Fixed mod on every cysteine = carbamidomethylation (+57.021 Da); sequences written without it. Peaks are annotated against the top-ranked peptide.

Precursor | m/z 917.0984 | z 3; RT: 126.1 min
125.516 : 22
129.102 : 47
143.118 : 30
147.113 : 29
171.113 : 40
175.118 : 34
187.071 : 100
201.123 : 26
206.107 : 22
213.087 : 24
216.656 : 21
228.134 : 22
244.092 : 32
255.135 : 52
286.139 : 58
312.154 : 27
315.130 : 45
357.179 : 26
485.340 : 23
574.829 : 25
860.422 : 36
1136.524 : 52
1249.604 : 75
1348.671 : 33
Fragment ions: 129.102 [y1-H2O], 143.118 [internal-VA-CO], 147.113 [y1], 171.113 [internal-VA], 187.071 [b2], 201.123 [y2-NH3], 228.134 [internal-VAG], 244.092 [internal-EN], 286.139 [b3], 315.130 [internal-AEN], 357.179 [b4], 860.422 [y8], 1136.524 [y10], 1249.604 [y11], 1348.671 [y12]
Assignment: GEVAGIGSEEEDDIVIFEGDRAENAK, probability 0.90
Mods: none
Theoretical neutral mass: 2748.2726 Da
Mass error: +0.3 ppm
Bonds covered: 8 of 25
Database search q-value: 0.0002
Protein: Fructose-1,6-bisphosphatase class 1 (fbp, B4F298)
Residues: 81-106
Organism: Proteus mirabilis
Measured neutral mass: 2748.273 Da
Stretches of unproven order: G1-E2, G5-I14, F17-E18, G19-A25

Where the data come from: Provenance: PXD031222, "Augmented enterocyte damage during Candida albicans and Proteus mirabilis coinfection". The study's record names Candida albicans and Proteus mirabilis HI4320. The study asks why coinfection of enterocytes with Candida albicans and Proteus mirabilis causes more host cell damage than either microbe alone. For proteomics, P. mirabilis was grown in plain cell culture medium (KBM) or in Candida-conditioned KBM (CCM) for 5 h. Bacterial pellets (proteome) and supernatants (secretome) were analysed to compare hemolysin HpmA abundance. Sample conditions: strain: HI4320; medium: KBM cell culture medium; treatment: none (unconditioned medium); time: 5 h. The protein sample was treated with trypsin for digestion. Acquired on Q Exactive HF.